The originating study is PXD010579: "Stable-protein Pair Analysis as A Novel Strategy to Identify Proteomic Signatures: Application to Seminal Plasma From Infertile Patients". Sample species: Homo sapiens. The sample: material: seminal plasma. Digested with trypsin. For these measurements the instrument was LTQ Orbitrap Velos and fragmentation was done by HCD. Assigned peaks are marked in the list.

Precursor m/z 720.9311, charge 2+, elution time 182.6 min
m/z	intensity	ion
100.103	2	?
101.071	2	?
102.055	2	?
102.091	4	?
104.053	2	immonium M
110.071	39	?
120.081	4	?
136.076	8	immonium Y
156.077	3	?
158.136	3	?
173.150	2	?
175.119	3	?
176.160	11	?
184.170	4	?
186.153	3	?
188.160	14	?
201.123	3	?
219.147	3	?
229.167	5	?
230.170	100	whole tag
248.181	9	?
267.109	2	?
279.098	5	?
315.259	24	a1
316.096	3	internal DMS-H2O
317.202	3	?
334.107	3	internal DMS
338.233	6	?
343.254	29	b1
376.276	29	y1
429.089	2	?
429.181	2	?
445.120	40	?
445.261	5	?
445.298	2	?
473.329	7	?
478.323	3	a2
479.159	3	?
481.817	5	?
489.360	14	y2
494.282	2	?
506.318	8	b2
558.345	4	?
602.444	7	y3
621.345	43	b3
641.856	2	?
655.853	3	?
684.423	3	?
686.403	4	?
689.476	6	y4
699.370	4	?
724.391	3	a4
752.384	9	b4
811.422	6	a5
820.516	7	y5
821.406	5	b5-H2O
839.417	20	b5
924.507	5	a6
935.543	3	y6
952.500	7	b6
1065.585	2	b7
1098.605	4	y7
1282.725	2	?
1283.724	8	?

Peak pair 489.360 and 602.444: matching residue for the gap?
The gap is 113.084, which matches leucine or isoleucine (L/I), residue mass 113.084.

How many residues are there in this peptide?
Number of residues: 8.

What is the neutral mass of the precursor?
M = (m/z − 1.00728) × 2 = 1439.848 Da.

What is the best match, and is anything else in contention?
[TMT6plex]-LYDMSLLK[TMT6plex]
Chance of being right: 0.99
Other contenders: none close

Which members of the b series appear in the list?
b1, b2, b3, b4, b5, b6 and b7.